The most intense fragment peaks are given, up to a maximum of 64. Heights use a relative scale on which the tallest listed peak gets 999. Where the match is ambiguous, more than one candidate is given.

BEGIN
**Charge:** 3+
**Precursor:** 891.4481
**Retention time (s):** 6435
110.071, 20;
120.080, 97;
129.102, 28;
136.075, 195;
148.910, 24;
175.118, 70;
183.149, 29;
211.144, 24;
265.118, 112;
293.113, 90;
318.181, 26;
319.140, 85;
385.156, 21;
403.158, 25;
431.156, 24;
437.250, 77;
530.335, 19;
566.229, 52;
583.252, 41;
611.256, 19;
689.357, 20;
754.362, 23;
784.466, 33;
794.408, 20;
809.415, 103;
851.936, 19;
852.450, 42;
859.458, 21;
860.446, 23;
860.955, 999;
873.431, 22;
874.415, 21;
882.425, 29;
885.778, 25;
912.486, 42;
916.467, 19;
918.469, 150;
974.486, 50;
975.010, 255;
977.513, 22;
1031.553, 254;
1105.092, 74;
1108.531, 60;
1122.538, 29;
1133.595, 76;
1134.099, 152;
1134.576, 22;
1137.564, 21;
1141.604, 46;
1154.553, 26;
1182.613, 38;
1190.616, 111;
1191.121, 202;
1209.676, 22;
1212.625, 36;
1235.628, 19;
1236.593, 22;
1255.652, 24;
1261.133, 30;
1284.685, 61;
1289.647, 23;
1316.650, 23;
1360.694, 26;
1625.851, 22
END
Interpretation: YENGFILDPFVLRPSDSVADVYR - confident, 99%
PTMs: none
Formula: C123H182N30O37
Calculated monoisotopic mass: 2671.3282 Da
Mass error: -2.1 ppm
Matched intensity: 74%
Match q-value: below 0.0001
Protein: Inosine-5'-monophosphate dehydrogenase (Q4VRV8)
Taxon: Toxoplasma gondii
Order not shown by the fragments: Y1-E2, P9-V11, L12-R13, P14-D16, S17-D20, V21-Y22
Marked peaks:
| m/z | ion |
|---|---|
| 860.955 | y15^2 |
| 975.010 | y17^2 |
| 1031.553 | y18^2 |
| 1191.121 | y21^2 M+1 |
| 136.075 | imm. Y |
| 1134.099 | y20^2 M+1 |
| 918.469 | y16^2 |
| 265.118 | a2 |
| 1190.616 | y21^2 |
| 809.415 | y7 |
| 120.080 | imm. F |
| 293.113 | b2 |
| 319.140 | internal-NGF |
| 437.250 | y3 |
| 1133.595 | y20^2 |
| 1105.092 | y19^2 |
| 175.118 | y1 |
| 1108.531 | y10 |
| 852.450 | y15-NH3^2 |
| 1360.694 | y12-NH3 |
| 318.181 | internal-GFI |
| 885.778 | precursor-NH3^3 |
| 689.357 | y12^2 |

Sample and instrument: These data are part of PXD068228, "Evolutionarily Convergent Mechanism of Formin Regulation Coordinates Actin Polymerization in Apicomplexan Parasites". Source species: Toxoplasma gondii ME49. The sample: strain: ME49; extract: in-gel tryptic digest. The peptides result from digestion with trypsin. Acquired on Orbitrap Eclipse.